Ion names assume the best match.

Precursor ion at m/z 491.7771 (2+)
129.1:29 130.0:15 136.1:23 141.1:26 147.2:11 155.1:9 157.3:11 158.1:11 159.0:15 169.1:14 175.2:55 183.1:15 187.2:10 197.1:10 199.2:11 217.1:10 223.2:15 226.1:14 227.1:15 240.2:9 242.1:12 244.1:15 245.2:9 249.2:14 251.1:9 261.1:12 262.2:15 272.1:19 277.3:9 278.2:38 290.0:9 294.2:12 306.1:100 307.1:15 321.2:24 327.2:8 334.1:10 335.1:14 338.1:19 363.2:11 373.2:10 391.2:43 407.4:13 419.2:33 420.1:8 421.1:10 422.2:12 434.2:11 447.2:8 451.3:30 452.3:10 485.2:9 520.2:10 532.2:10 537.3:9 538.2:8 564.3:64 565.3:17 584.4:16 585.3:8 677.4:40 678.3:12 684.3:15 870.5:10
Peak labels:
175.2	y1 +R
338.1	y2 +Y
451.3	y3 +L
564.3	y4 +L
677.4	y5 +L
169.1	b2 +[Ammonia-loss]-QG
306.1	b3 +H
419.2	b4 +L
158.1	y1-17
321.2	y2-17
434.2	y3-17
141.1	a2
278.2	a3
391.2	a4
136.1	imm(Y)
420.1	b4 iso1
452.3	y3 iso1
565.3	y4 iso1
678.3	y5 iso1
First choice: [Ammonia-loss]-QGHLLLYR [high, 99%]
Molecular formula: C46H71N13O11
Share of listed intensity explained: 52%
Bonds covered: 6 of 7
Protein: Vam6/Vps39-like protein (Vps39, Q8R5L3)
Taxon: Mus musculus
Stretches of unproven order: Q1-G2

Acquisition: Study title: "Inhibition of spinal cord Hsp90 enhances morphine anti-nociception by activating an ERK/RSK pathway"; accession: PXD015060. Taxon: Mus musculus. Recorded for this sample: material: spinal cord lysate; extract: SDS-PAGE gel slice, in-gel trypsin digest. The measurements were made on Orbitrap Fusion Lumos. Fragment masses are of low resolution, good to about 0.5 m/z.